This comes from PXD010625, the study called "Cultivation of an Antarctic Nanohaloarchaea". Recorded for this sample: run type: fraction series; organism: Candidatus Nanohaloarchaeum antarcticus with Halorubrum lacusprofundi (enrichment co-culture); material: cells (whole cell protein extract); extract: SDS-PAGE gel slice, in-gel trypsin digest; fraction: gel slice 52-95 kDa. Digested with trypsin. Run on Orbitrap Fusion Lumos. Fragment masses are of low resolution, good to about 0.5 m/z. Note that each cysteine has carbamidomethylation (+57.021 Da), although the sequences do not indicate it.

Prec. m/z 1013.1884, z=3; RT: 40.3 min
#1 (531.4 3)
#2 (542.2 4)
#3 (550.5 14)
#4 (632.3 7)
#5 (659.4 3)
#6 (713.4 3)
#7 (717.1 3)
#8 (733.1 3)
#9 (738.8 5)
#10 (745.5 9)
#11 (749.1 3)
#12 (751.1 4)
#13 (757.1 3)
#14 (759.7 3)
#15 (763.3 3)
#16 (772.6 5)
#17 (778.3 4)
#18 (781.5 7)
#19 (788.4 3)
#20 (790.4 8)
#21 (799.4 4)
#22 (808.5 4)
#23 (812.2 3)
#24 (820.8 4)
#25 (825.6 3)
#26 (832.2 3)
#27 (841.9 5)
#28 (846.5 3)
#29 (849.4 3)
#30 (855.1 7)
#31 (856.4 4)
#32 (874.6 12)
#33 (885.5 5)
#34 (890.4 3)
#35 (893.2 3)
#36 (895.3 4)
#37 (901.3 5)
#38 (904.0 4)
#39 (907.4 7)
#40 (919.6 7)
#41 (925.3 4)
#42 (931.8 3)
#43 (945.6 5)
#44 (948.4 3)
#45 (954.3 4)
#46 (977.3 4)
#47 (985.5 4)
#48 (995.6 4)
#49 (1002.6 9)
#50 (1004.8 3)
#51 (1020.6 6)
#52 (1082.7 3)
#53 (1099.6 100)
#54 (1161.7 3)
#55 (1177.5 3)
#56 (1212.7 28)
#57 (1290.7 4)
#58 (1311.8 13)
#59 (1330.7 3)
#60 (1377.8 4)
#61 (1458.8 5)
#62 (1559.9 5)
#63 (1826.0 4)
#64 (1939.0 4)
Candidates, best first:
* GM(+15.99)ETLEEIGKGESTTFVLPQELTSLVGR | 99%
Formula: C131H217N33O47S; Error: +3.6 ppm; Explained intensity: 58%; Bonds covered: 13 of 27; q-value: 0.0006; Observed mass: 3036.543 Da
Ions assigned:
m/z 531.4: y5
m/z 632.3: y6
m/z 745.5: y7
m/z 874.6: y8
m/z 1002.6: y9
m/z 1099.6: y10
m/z 550.5: y10^2
m/z 1212.7: y11
m/z 1311.8: y12
m/z 1458.8: y13
m/z 1559.9: y14
m/z 919.6: b8
m/z 1161.7: b11
m/z 1290.7: b12
m/z 790.4: b15^2
m/z 1826.0: b17
m/z 1939.0: b18
m/z 659.4: b6-H2O
m/z 788.4: b7-H2O